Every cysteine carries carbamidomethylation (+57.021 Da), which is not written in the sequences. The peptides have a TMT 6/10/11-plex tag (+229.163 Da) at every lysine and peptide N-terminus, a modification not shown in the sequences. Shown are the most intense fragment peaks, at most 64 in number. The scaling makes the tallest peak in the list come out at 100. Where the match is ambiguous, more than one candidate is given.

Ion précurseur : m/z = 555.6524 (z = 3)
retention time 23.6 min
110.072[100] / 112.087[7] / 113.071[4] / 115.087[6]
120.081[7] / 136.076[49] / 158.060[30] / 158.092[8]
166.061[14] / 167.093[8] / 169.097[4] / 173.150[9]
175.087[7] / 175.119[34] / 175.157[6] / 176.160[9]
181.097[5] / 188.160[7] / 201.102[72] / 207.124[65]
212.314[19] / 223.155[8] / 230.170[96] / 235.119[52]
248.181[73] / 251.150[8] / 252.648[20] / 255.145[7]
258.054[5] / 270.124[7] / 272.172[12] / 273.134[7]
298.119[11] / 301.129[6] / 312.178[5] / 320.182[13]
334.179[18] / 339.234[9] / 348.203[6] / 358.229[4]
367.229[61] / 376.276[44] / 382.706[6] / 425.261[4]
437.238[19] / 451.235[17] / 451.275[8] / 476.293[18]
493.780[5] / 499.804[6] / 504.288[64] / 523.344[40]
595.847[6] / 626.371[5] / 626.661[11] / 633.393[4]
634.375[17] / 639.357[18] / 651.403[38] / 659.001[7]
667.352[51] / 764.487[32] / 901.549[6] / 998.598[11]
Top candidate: HHYPHLQFK, firm, 99%
Molecular formula: C74[13C]8H119N19[15N]2O16
Calculated mass: 1663.9353 Da
Error: +0.1 ppm
Backbone bonds with an ion: 8 of 8
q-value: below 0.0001
Neutral mass: 1663.935 Da
Interpreted peaks: 110.07 -> immonium H; 120.08 -> immonium F; 136.08 -> immonium Y; 207.12 -> int(PH-CO); 223.16 -> int(HL-CO); 230.17 -> cleaved tag; 235.12 -> int(PH); 251.15 -> int(HL); 252.65 -> b2²⁺; 273.13 -> int(HY-CO); 301.13 -> int(HY); 334.18 -> b3²⁺; 339.23 -> a1; 348.20 -> int(PHL); 367.23 -> b1; 376.28 -> y1; 382.71 -> b4²⁺; 451.24 -> b5²⁺; 451.28 -> y5²⁺; 476.29 -> a2; 499.80 -> y6²⁺; 504.29 -> b2; 523.34 -> y2; 633.39 -> y3-H2O; 634.38 -> y3-NH3; 639.36 -> a3; 651.40 -> y3; 667.35 -> b3; 764.49 -> y4; 901.55 -> y5; 998.60 -> y6

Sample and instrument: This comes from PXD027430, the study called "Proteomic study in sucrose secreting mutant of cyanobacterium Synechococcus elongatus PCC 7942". The sample was obtained from Synechococcus elongatus PCC 7942 = FACHB-805. Conditions of this sample: strain: PCC 7942. Protease: trypsin. Run on Q Exactive HF.